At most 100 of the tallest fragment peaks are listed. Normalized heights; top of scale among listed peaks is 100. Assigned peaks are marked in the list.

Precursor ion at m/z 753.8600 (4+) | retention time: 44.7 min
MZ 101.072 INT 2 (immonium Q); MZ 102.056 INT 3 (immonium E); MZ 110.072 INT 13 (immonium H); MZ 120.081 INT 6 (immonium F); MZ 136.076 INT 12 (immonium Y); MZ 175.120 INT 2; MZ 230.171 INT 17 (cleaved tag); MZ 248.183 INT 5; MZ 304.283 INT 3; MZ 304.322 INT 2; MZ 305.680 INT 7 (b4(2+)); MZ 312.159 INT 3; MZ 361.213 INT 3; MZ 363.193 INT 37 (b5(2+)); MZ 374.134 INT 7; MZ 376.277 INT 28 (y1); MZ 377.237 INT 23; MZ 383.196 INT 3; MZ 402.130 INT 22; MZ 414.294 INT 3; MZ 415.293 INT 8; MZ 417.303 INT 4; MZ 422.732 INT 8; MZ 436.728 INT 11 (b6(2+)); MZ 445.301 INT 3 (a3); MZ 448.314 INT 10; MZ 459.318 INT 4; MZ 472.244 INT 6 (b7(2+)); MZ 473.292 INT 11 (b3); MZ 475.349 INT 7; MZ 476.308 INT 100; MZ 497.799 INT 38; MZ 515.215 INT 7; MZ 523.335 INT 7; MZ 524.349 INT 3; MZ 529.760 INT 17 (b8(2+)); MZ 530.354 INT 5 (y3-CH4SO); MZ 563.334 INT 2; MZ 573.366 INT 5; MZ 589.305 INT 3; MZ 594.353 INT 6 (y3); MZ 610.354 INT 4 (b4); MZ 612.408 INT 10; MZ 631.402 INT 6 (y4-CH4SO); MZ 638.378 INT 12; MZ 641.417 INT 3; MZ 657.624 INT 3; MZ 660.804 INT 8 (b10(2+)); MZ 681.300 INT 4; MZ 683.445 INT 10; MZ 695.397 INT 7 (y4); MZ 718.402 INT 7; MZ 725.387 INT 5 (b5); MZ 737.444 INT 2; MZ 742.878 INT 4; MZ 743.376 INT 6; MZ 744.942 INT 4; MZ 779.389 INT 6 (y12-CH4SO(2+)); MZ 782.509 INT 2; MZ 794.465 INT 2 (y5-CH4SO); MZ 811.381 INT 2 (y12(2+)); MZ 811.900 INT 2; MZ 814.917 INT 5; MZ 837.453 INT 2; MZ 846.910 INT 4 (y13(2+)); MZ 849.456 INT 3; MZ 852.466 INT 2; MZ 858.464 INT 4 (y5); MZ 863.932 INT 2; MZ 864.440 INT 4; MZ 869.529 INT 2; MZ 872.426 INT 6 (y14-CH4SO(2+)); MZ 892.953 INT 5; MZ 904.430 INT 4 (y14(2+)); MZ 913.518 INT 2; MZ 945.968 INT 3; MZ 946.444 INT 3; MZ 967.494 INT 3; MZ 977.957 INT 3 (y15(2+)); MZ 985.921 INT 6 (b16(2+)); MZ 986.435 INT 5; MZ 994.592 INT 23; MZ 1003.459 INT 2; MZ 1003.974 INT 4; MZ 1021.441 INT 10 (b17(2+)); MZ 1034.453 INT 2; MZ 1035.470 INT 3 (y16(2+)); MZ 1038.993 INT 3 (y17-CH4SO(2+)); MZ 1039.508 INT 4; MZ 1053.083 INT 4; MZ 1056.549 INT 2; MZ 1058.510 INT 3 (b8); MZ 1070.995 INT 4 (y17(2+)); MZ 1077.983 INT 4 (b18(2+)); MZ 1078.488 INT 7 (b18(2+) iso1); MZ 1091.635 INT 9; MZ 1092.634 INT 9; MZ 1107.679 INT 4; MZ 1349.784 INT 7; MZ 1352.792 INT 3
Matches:
1) [TMT6plex]-GSVHDFADFDANQDAEALYTAM[Oxidation]K[TMT6plex] with a sodium ion in place of a proton (+21.982 Da); the site is not settled, probability 0.90
Precursor neutral mass: 3011.411 Da

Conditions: The origin of the sample is Rattus norvegicus. Conditions of this sample: material: adenohypophysis; multiplexed conditions: negative control and GnRH (gonadorelin) treated. Proteins were digested with trypsin. Measured on Q Exactive HF (HCD).